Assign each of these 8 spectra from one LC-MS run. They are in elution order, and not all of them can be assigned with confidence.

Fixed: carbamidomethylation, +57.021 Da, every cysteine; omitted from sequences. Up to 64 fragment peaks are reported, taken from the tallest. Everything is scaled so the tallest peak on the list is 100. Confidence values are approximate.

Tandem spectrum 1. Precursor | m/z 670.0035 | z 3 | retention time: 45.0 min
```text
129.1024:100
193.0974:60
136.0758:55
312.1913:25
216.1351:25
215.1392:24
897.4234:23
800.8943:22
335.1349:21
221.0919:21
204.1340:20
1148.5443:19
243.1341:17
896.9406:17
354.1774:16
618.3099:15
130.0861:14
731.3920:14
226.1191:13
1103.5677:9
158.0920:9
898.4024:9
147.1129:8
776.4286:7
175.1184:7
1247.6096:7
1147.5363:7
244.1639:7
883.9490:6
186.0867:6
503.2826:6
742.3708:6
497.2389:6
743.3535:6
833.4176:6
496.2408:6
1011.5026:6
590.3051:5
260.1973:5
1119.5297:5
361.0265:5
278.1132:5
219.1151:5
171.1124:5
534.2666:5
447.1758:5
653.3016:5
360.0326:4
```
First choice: SKTEESVKCEVIDGGELK
ID confidence: 90%
Peak annotations: 129.1024 y(1)-18 | 130.0861 y(1)-17 | 147.1129 y(1) | 216.1351 b(2) | 260.1973 y(2) | 503.2826 y(5) | 618.3099 y(6) | 731.3920 y(7) | 743.3535 b(7)-18 | 896.9406 y(16)(2+) | 1119.5297 y(10)

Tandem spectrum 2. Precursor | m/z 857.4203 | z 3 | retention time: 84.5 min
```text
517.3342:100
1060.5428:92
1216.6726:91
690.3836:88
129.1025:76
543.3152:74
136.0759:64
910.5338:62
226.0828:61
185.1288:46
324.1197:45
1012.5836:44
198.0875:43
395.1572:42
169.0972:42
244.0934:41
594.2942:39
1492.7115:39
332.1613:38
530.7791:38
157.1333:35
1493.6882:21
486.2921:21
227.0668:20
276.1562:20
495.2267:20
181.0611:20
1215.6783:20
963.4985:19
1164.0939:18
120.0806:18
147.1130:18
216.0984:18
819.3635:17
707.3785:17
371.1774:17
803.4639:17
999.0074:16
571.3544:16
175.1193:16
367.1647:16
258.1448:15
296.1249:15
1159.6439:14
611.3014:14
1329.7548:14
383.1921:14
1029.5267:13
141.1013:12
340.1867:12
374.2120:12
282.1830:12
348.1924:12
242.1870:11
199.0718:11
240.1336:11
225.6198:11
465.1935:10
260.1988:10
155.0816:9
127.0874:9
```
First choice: QDPAYYVLKEDTSPCIFGPIEK
ID confidence: 90%
Peak annotations: 120.0806 immonium F | 127.0874 internal GP-28 | 129.1025 y(1)-18 | 136.0759 immonium Y | 141.1013 internal PA-28 | 147.1130 y(1) | 155.0816 internal GP | 169.0972 internal PA | 216.0984 a(2) | 226.0828 b(2)-18 | 227.0668 b(2)-17 | 242.1870 internal LK | 244.0934 b(2) | 258.1448 y(2)-18 | 276.1562 y(2) | 324.1197 b(3)-17 | 332.1613 internal PAY | 340.1867 internal PIE | 371.1774 internal PCI | 395.1572 b(4)-17 | 486.2921 y(4) | 495.2267 internal PAYY | 530.7791 y(9)(2+) | 543.3152 y(5) | 594.2942 internal PAYYV | 690.3836 y(6) | 707.3785 internal PAYYVL | 803.4639 y(7) | 819.3635 b(7)-18 | 963.4985 y(8) | 1060.5428 y(9) | 1164.0939 y(20)(2+) | 1492.7115 y(13) | 1493.6882 b(13)-17

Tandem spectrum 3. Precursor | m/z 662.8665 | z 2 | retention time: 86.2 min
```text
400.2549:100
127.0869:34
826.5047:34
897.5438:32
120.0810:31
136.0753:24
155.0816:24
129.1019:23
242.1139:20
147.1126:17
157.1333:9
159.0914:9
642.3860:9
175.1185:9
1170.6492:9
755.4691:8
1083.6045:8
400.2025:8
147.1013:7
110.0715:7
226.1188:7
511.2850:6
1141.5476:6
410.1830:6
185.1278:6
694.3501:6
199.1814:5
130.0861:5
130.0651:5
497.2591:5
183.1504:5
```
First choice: GPSWAALLEPGVK
ID confidence: 99%
Peak annotations: 127.0869 a(2) | 129.1019 y(1)-18 | 130.0861 y(1)-17 | 147.1126 y(1) | 155.0816 b(2) | 157.1333 internal AL-28 | 159.0914 immonium W | 185.1278 internal AL | 242.1139 b(3) | 400.2549 y(4) | 410.1830 b(4)-18 | 511.2850 y(5)-18 | 642.3860 y(6) | 755.4691 y(7) | 826.5047 y(8) | 897.5438 y(9) | 1083.6045 y(10) | 1170.6492 y(11)

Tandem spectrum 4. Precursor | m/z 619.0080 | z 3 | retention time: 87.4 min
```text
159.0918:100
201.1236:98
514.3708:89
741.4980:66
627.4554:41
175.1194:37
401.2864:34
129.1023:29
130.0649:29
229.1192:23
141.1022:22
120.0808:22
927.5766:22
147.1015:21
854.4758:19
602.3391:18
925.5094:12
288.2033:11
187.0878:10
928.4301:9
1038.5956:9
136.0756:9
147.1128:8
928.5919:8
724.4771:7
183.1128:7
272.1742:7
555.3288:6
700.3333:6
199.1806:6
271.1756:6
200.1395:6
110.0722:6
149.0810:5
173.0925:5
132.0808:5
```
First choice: DIQKADQEWNIILLR
ID confidence: 99%
Peak annotations: 159.0918 immonium W | 175.1194 y(1) | 200.1395 internal KA | 201.1236 a(2) | 229.1192 b(2) | 271.1756 y(2)-17 | 288.2033 y(2) | 401.2864 y(3) | 514.3708 y(4) | 627.4554 y(5) | 724.4771 y(6)-17 | 741.4980 y(6) | 927.5766 y(7) | 928.4301 b(8)

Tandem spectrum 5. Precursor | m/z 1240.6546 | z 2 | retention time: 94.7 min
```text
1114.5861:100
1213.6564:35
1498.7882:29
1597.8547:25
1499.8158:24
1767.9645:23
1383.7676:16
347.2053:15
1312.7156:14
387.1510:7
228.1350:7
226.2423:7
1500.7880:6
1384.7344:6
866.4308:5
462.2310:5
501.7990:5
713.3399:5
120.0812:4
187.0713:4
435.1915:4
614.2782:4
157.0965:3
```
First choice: GEEAVNLGLVDAVVPSNQLLDTAR
ID confidence: 90%
Peak annotations: 187.0713 b(2) | 228.1350 internal NL | 347.2053 y(3) | 387.1510 b(4) | 462.2310 y(4) | 713.3399 b(7) | 866.4308 b(9)-17 | 1114.5861 y(10) | 1213.6564 y(11) | 1312.7156 y(12) | 1383.7676 y(13) | 1498.7882 y(14) | 1597.8547 y(15) | 1767.9645 y(17)

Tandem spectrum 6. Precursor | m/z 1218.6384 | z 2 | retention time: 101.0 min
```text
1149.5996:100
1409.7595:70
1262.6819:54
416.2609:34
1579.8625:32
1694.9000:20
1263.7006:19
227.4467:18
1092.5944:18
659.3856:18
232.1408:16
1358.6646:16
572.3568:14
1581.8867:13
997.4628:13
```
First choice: AALSDNGLDGLFLGGNYVSGVALGR
ID confidence: 90%
Peak annotations: 232.1408 y(2) | 416.2609 y(4) | 572.3568 y(6) | 659.3856 y(7) | 1092.5944 y(11) | 1149.5996 y(12) | 1262.6819 y(13) | 1409.7595 y(14) | 1579.8625 y(16) | 1694.9000 y(17)

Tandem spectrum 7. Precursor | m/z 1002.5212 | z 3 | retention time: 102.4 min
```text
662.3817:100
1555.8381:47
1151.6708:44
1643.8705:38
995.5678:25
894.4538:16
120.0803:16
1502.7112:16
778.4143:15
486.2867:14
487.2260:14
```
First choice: ATAGGFLITEGTMISPTSAGFPHVPGIFTK
ID confidence: 60%
Peak annotations: 120.0803 immonium F | 487.2260 b(6)-18 | 662.3817 y(6) | 778.4143 y(15)(2+) | 995.5678 y(9) | 1555.8381 y(15)

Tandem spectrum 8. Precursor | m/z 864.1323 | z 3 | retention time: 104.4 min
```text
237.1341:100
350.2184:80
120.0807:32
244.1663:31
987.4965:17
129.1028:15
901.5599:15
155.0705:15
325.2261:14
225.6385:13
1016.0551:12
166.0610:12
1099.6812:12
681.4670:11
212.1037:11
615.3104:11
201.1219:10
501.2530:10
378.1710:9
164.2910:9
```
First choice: VHLPNPDDVIEVFVDGYPVKIPK
ID confidence: 90%
Peak annotations: 120.0807 immonium F | 129.1028 y(1)-18 | 212.1037 internal PN | 237.1341 b(2) | 244.1663 y(2) | 325.2261 internal PVK | 350.2184 b(3) | 615.3104 b(11)(2+) | 681.4670 y(6) | 901.5599 y(8) | 987.4965 b(9)

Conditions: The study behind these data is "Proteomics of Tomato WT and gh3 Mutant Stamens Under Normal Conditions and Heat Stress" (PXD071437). Species of origin: Solanum lycopersicum. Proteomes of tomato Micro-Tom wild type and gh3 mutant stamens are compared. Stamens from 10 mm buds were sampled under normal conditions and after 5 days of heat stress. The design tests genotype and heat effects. Recorded for this sample: strain: Micro-Tom; material: stamens from 10 mm floral buds. For digestion, trypsin was used. Spectra were acquired on Q Exactive.